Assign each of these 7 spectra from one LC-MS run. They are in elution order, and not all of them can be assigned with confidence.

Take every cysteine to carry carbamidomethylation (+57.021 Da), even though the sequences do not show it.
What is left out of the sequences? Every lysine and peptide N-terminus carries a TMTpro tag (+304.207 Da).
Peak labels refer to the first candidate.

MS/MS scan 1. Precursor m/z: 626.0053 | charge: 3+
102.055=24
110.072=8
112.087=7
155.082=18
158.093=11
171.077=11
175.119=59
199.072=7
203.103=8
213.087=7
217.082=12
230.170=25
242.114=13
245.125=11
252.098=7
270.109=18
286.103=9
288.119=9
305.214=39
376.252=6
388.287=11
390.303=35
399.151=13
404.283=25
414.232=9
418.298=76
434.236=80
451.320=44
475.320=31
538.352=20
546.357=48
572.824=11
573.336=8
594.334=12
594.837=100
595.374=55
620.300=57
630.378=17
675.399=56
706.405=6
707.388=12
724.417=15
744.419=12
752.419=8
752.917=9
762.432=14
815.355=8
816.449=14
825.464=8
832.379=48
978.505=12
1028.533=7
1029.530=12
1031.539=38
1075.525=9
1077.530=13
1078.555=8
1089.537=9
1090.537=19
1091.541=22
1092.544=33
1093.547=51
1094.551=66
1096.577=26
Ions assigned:
ion	m/z
y(1) +K	451.32
y(2) +S	538.35
y(3) +G	595.37
y(4) +E	724.42
y(5) +T	825.46
b(1) +V	404.28
b(2) +A	475.32
b(3) +A	546.36
b(4) +E	675.40
b(5) +S	762.43
b(7) +TD	978.51
y(4)-H2O	706.41
y(4)-NH3	707.39
b(5)-H2O	744.42
b(8)-H2O	1031.54
int AES-H2O	270.11
int AES	288.12
imm E	102.06
intact tag	305.21
Rank 1: VAAESTDATEGSK picked at isotope +2
Probability: 99%
Competing matches: none close
Cleavages seen: 11 of 12; Residues whose order the peaks leave open: T6-D7

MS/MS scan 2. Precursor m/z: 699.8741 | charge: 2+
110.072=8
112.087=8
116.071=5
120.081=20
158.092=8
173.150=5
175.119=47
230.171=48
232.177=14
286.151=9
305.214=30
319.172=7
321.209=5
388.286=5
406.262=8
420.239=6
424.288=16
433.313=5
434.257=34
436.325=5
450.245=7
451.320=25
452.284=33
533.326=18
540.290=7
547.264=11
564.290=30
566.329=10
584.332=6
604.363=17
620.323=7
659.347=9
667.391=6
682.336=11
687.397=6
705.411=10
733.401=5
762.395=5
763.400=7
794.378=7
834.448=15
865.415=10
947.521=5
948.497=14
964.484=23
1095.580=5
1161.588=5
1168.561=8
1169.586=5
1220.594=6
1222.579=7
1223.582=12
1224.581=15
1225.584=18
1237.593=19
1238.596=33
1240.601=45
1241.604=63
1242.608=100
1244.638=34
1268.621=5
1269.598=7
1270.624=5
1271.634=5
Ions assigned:
ion	m/z
y(1) +R	175.12
y(3) +FQ	450.25
y(4) +N	564.29
y(6) +TE	794.38
y(7) +A	865.42
y(8) +V	964.48
b(1) +E	434.26
b(2) +V	533.33
b(3) +A	604.36
b(4) +T	705.41
b(5) +E	834.45
b(6) +N	948.50
y(1)-NH3	158.09
y(2)-NH3	286.15
y(4)-NH3	547.26
b(4)-H2O	687.40
a(1)	406.26
imm R-NH3	112.09
imm F	120.08
intact tag	305.21
Rank 1: EVATENFQR picked at isotope +1
Probability: 99%
Competing matches: none close
Cleavages seen: 7 of 8; Residues whose order the peaks leave open: F7-Q8

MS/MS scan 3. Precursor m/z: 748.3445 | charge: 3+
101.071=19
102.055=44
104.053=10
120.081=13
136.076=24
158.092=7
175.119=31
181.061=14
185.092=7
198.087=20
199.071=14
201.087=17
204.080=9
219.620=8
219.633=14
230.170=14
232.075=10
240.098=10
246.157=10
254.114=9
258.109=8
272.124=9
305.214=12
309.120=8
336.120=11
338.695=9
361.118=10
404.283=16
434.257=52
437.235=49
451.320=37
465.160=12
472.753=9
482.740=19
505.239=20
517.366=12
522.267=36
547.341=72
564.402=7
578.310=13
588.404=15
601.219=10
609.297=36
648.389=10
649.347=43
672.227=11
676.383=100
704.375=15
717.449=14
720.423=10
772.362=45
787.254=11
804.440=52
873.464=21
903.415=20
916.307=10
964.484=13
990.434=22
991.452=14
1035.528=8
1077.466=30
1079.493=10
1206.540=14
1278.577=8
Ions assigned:
ion	m/z
y(1) +R	175.12
y(4) +PSY	522.27
y(5) +S	609.30
y(6) +Y	772.36
y(8) +SM	990.43
y(9) +S	1077.47
b(1) +E	434.26
b(2) +L	547.34
b(3) +E	676.38
b(4) +Q	804.44
y(1)-NH3	158.09
y(4)-NH3	505.24
a(3)	648.39
int SP	185.09
int AE	201.09
int CA-CO	204.08
int CA	232.08
int EQ-H2O	240.10
int SPS-H2O	254.11
int EQ	258.11
int SPS	272.12
int CAE	361.12
imm Q	101.07
imm E	102.06
imm M	104.05
imm Y	136.08
intact tag	305.21
Rank 1: ELEQCAESSMYSPSYR picked at isotope +2
Probability: 99%
Competing matches: none close
Cleavages seen: 10 of 15; Residues whose order the peaks leave open: C5-E7, S9-M10, P13-Y15

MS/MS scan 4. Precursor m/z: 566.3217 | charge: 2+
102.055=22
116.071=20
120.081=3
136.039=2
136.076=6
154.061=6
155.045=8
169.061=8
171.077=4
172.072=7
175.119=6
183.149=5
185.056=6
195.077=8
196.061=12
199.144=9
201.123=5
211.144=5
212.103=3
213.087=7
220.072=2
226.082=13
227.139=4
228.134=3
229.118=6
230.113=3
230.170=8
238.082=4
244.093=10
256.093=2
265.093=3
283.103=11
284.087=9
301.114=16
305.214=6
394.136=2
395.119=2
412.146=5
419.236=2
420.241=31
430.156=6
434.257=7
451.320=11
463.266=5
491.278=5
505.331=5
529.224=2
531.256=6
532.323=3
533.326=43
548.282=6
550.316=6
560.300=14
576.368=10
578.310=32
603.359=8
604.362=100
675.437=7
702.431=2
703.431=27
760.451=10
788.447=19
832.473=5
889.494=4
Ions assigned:
ion	m/z
y(1) +P	116.07
y(2) +N	230.11
b(1) +E	434.26
b(2) +G	491.28
b(3) +S	578.31
b(5) +PL	788.45
y(2)-H2O	212.10
y(2)-NH3	213.09
b(3)-H2O	560.30
a(3)	550.32
a(5)	760.45
imm E	102.06
intact tag	305.21
Rank 1: EGSPLLNP picked at isotope +1
Probability: 99%
Competing matches: none close
Cleavages seen: 6 of 7; Residues whose order the peaks leave open: P4-L5

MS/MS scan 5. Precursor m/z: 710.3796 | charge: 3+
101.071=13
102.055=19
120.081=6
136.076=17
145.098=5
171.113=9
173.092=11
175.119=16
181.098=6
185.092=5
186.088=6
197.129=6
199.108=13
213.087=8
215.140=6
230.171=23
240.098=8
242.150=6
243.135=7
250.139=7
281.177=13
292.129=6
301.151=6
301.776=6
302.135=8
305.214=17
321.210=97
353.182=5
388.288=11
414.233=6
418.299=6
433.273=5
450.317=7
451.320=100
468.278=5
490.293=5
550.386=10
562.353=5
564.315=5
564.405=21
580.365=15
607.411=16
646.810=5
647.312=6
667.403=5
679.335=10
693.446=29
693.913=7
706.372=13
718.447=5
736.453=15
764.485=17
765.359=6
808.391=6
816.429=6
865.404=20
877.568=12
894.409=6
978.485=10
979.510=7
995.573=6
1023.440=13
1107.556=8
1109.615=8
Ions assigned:
ion	m/z
y(1) +K	451.32
y(2) +V	550.39
y(3) +G	607.41
y(4) +E	736.45
b(1) +Q	433.27
b(2) +M	564.32
b(3) +D	679.34
b(4) +E	808.39
b(5) +G	865.40
b(6) +L	978.49
y(4)-H2O	718.45
imm Q	101.07
imm E	102.06
intact tag	305.21
Rank 1: QMDEGLEQGVEGVK picked at isotope +2
Probability: 98%
Competing matches: none close
Cleavages seen: 10 of 13; Residues whose order the peaks leave open: E7-V10

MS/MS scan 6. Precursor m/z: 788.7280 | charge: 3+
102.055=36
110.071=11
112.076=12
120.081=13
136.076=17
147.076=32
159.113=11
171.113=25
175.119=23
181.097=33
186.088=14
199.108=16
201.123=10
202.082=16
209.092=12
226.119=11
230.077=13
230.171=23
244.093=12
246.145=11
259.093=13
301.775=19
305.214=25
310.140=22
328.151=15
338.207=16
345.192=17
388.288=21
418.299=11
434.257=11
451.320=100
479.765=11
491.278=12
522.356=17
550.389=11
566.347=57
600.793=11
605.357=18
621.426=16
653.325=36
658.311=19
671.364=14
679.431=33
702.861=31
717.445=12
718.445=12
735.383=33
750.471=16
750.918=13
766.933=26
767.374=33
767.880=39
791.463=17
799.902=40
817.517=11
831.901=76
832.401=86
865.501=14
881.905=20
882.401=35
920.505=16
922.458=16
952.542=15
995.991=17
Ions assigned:
ion	m/z
y(2) +GA	147.08
y(17)++	922.46
b(3)++ +VDR	338.21
b(6)++ +PAD	479.77
b(9)++ +EM[Oxidation]A	653.33
b(10)++ +V	702.86
b(11)++ +E	767.37
b(12)++ +E	831.90
imm E	102.06
intact tag	305.21
b(11)++ iso1	767.88
b(12)++ iso1	832.40
Rank 1: VDRPADEM[Oxidation]AVEEPTEIIGA picked at isotope +2
Probability: 50%
Competing matches: something else, probability 50%

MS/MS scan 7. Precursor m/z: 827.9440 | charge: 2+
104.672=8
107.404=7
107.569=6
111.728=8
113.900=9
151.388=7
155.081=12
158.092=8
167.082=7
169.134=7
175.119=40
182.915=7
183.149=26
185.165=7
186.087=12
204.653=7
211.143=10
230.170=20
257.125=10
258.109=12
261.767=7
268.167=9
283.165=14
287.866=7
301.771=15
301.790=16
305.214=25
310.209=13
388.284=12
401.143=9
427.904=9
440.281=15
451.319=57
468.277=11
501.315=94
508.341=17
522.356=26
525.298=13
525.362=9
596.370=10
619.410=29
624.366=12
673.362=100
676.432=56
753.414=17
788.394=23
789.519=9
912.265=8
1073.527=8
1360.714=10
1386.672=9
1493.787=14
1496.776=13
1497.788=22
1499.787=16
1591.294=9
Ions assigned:
ion	m/z
y(1) +R	175.12
y(5)	501.32
y(7) +GD	673.36
y(8) +D	788.39
b(1) +Y	468.28
b(2) +G	525.30
b(3) +V	624.37
b(4) +E	753.41
y(1)-NH3	158.09
a(1)	440.28
a(3)	596.37
intact tag	305.21
Rank 1: YGVELDGDGLGVR picked at isotope +1
Probability: 99%
Competing matches: none close
Cleavages seen: 8 of 12; Residues whose order the peaks leave open: G7-D8, G9-V12

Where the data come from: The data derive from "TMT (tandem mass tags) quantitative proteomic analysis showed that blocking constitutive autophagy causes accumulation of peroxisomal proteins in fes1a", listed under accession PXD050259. The specimen is from Arabidopsis thaliana. Conditions of this sample: material: seedlings; medium: MS solid medium. The digestion used trypsin. Peptides were fragmented with HCD and the spectra were recorded on Q Exactive HF.